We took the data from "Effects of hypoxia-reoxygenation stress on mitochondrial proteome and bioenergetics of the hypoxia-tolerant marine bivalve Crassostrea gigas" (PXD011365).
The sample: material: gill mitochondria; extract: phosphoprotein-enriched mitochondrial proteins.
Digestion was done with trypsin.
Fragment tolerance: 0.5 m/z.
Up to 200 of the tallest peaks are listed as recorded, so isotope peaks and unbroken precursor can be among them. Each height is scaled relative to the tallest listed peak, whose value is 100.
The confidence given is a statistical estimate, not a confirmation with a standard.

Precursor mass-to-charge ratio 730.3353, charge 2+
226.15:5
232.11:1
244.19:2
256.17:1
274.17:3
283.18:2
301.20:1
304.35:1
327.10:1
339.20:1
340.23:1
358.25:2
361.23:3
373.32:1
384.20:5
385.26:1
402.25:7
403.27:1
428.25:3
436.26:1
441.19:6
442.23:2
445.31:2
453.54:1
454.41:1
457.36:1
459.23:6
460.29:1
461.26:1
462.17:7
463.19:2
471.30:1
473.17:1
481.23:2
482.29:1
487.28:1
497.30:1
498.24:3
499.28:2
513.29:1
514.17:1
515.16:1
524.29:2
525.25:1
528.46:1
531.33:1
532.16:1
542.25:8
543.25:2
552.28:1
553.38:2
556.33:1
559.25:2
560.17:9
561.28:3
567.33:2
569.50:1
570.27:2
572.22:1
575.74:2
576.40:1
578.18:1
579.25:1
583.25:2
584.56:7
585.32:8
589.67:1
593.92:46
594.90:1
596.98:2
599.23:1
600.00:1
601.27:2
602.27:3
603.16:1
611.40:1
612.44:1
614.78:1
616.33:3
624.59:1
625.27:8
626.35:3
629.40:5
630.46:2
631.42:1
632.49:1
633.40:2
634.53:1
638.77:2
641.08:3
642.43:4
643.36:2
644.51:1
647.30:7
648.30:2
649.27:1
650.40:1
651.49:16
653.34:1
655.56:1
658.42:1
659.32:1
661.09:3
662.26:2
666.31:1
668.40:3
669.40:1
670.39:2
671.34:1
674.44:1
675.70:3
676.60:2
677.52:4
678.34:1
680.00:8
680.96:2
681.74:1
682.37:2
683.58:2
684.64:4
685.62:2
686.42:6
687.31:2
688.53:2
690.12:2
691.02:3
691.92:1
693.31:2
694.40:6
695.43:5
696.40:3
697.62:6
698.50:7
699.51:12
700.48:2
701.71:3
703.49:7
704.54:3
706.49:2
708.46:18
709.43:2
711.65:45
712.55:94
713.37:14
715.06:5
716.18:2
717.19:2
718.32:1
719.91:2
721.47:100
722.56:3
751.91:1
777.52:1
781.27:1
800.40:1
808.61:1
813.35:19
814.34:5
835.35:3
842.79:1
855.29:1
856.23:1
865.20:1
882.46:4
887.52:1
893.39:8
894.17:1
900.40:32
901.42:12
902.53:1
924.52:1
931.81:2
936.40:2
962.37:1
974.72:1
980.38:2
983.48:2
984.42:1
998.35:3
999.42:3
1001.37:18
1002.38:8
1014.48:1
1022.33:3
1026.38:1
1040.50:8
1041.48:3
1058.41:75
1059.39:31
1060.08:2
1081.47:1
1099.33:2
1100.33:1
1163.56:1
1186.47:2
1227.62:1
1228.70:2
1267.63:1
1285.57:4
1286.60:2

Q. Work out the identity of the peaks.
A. y3 (361.23), y4 (462.17), y5 (625.27), y7 (813.35), y8 (900.40), y9 (1001.37), y10 (1058.41), y11^2 (593.92), y12^2 (651.49), b3 (274.17), b4 (402.25), b5 (459.23), b6 (560.17), b7 (647.30), b9 (835.35), b10 (998.35), b13 (1285.57), y6-H2O (708.46), y8-H2O (882.46), y9-H2O (983.48), y10-H2O (1040.50), b4-H2O (384.20), b5-H2O (441.19), b6-H2O (542.25), b8-NH3 (717.19), b10-H2O (980.38), precursor-H2O^2 (721.47), b4-H2O 13C (385.26), b4 13C (403.27), b5-H2O 13C (442.23), b5 13C (460.29), y4 13C (463.19), b6 13C (561.28), y5 13C (626.35), b7 13C (648.30), y6-H2O 13C (709.43), b8-NH3 13C (718.32), y7 13C (814.34), y8 13C (901.42), y9-H2O 13C (984.42), b10 13C (999.42), y9 13C (1002.38), y10 13C (1059.39), b13 13C (1286.60)

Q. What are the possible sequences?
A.
* TGDKGTSSTYTGER (99%)

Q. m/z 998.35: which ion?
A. That's b10 at m/z 998.35, in other words the first 10 residues (TGDKGTSSTY), charge 1+.

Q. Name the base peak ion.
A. What appears at m/z 721.47 is precursor-H2O^2, namely the whole peptide after loss of water.

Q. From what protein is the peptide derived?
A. Corrinoid adenosyltransferase MMAB (A0A8W8K0X1), residues 402 to 415.